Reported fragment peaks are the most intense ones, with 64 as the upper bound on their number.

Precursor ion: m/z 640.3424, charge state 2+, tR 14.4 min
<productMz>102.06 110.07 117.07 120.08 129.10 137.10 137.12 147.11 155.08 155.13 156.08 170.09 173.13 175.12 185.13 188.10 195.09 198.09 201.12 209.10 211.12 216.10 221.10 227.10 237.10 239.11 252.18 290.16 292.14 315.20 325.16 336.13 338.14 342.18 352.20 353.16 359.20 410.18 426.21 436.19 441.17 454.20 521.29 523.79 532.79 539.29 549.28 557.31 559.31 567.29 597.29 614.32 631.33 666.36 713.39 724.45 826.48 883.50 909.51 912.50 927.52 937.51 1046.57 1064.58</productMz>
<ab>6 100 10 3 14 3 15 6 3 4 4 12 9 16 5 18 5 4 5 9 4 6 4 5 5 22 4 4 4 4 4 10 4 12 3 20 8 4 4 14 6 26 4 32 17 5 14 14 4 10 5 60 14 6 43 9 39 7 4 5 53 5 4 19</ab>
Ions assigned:
- imm(H), 110.07
- a1, 117.07
- internal GP, 155.08
- y1, 175.12
- a2, 188.10
- b2-H2O, 198.09
- internal AH, 209.10
- internal HT-CO, 211.12
- b2, 216.10
- internal HT-H2O, 221.10
- internal HT, 239.11
- a3, 325.16
- y3-NH3, 342.18
- internal HTL, 352.20
- b3, 353.16
- y3, 359.20
- a4, 426.21
- b4-H2O, 436.19
- b4, 454.20
- y10-H2O 2+, 523.79
- y10 2+, 532.79
- y5-H2O, 539.29
- b5-H2O, 549.28
- y5, 557.31
- y11-H2O 2+, 559.31
- b5, 567.29
- y6, 614.32
- precursor-H2O 2+, 631.33
- b6, 666.36
- y7, 713.39
- y8, 826.48
- y9-H2O, 909.51
- y9, 927.52
- y10-H2O, 1046.57
- y10, 1064.58
Match: [+57.0215]-SAHTLVGPTPSR [likely, 75%]

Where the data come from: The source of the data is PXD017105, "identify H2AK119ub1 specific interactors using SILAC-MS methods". Derived from Homo sapiens. The sample: strain: HEK293T; material: nuclear extract pull-down; extract: mononucleosome pull-down, in-gel digest; bait: H2AK119ub1 mononucleosome and unmodified H2A mononucleosome mixed. The protease used was trypsin. Setup: Q Exactive, HCD.